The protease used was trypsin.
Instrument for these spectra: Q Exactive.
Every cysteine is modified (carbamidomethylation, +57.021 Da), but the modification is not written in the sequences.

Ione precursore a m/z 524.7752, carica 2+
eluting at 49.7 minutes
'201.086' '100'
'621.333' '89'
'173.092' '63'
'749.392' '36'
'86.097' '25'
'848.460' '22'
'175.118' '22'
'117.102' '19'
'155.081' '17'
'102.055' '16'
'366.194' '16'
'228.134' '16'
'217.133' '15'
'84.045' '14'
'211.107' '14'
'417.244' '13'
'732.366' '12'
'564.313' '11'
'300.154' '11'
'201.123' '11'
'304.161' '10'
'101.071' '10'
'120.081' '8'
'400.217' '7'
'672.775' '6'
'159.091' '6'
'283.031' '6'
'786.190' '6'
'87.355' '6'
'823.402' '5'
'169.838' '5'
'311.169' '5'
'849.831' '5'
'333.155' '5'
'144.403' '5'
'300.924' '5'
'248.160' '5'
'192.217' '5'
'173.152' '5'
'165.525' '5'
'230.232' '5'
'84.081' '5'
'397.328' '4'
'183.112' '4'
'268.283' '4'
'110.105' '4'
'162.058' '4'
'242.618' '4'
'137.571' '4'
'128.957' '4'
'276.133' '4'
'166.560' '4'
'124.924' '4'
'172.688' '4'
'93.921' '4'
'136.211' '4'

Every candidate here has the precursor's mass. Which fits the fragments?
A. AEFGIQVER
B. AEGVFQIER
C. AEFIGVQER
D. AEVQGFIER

Answer: D
Matched b and y ion counts: 4 for A, 5 for B, 4 for C and 10 for D.

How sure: 99%
Ion assignments: imm. E-H2O 84.045, imm. L/I 86.097, imm. Q 101.071, imm. E 102.055, imm. F 120.081, a2 173.092, y1 175.118, b2 201.086, int(VQ) 228.134, b3 300.154, y2 304.161, y5^2 311.169, int(QGF) 333.155, y6-H2O^2 366.194, y3-NH3 400.217, y3 417.244, y4 564.313, y5 621.333, y6-NH3 732.366, y6 749.392, y7 848.460